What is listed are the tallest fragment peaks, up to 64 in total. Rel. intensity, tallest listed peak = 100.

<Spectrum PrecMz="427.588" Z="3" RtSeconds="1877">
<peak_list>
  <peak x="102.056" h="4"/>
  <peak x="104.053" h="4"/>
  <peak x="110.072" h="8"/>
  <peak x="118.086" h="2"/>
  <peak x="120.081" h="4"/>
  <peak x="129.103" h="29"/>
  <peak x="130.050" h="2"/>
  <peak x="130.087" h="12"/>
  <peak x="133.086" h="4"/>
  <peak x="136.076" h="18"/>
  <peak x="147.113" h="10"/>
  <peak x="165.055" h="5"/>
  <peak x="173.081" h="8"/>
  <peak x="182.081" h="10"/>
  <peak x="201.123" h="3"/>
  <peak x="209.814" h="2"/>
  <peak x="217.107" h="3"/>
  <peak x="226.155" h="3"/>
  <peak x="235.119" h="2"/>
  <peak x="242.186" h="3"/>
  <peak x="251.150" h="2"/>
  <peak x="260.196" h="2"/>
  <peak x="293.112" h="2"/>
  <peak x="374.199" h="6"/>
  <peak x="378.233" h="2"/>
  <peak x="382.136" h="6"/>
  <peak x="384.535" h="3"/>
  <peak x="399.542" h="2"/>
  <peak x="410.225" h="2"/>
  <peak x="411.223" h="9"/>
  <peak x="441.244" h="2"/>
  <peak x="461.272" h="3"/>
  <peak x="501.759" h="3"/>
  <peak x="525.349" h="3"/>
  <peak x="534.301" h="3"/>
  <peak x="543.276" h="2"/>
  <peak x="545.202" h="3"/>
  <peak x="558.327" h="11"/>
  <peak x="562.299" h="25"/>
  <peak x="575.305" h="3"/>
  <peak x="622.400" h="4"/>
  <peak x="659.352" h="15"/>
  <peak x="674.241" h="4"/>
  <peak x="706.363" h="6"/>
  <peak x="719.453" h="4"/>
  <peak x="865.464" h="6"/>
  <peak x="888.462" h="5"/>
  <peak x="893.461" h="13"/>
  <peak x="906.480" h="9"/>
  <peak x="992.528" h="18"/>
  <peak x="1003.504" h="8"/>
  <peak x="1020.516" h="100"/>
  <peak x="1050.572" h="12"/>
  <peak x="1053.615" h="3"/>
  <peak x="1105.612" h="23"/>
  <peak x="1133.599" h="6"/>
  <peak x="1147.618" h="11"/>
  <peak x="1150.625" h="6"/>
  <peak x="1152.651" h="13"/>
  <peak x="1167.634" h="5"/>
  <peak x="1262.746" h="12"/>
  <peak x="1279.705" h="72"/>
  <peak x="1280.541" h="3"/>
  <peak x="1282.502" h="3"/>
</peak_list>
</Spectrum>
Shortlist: {"IRYEPPHIKK": "98%"}
PTMs: none
Molecular formula: C60H97N17O14
Matched intensity: 27%
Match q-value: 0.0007
Observed mass: 1279.742 Da
Interpreted peaks: y1 at 147.113; y4 at 525.349; y5 at 622.400; y6 at 719.453; b4 at 562.299; b5 at 659.352; b7 at 893.461; y1-H2O at 129.103; y1-NH3 at 130.087; y9-NH3 at 1150.625; a4 at 534.301; a7 at 865.464; imm E at 102.056; imm H at 110.072; imm Y at 136.076

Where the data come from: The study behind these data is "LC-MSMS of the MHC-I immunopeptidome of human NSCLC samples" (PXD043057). The sample was prepared from Homo sapiens. Sample conditions: material: lung tumor tissue; clinical group: non-small cell lung carcinoma; extract: MHC class I immunoprecipitation (W6/32), eluted peptides. Protease: none. The instrument was orbitrap.